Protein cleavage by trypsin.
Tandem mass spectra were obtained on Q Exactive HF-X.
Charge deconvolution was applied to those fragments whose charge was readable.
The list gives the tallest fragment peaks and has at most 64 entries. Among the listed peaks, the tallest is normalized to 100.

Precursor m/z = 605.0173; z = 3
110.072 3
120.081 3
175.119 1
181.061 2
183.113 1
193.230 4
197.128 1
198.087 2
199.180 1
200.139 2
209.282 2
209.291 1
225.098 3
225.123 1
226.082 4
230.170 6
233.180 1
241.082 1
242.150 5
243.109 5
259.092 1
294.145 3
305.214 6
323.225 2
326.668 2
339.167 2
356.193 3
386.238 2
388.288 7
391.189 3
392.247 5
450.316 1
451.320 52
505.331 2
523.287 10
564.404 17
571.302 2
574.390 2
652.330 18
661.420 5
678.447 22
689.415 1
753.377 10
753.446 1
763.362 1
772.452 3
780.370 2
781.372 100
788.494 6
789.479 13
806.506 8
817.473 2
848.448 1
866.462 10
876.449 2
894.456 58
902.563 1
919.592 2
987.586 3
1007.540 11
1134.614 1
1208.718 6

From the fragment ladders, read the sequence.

From precursor m/z 605.0173 and charge 3+, the neutral mass comes to 1812.030 Da.

The y series is read from the C-terminus and starts from water plus a proton (19.018):
y1 451.320: +432.302 = K(+304.21)
y2 564.404: +113.084 = L/I
y3 678.447: +114.043 = N
y4 806.506: +128.059 = Q
y5 919.592: +113.086 = L/I
From the final y ion to the whole peptide (MH+): 893.45 = a gap, not read here

b series, read from the N-terminus, beginning at a proton (1.007):
b1 392.247: +391.240 = S with the terminal +304.21
b2 523.287: +131.040 = M
b3 652.330: +129.043 = E
b4 781.372: +129.042 = E
b5 894.456: +113.084 = L/I
b6 1007.540: +113.084 = L/I

Result: [+304.2071]-SMEEIIQNLK[+304.2071], 1812.031 Da (calculated). The steps do not tell L from I, so the letters chosen there are not shown by the ladders.

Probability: 99%
Peak labels:
y1	451.320
y2	564.404
y3	678.447
y4	806.506
y5	919.592
b1	392.247
b2	523.287
b3	652.330
b4	781.372
b5	894.456
b6	1007.540
y3-NH3	661.420
y4-H2O	788.494
y4-NH3	789.479
y5-NH3	902.563
b4-H2O	763.362
b5-H2O	876.449
a4	753.377
a5	866.462
int EE-H2O	241.082
int IQ	242.150
int QN	243.109
int EE	259.092
int IQN	356.193
whole tag	305.214